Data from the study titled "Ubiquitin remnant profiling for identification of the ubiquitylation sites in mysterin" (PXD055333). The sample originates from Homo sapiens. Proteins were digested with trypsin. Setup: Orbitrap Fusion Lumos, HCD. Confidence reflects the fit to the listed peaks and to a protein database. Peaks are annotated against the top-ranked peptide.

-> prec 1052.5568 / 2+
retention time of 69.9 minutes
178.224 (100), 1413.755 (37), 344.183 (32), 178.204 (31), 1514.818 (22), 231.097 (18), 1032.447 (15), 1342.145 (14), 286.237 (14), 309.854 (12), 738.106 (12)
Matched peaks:
m/z 231.097: b2
m/z 344.183: b3
m/z 1413.755: y12
m/z 1514.818: y13
Leading candidate: TEIVFTGEK[GG]EQLAQAVAR, possible, 60% or anything else, possible, 40%
Neutral mass: 2103.099 Da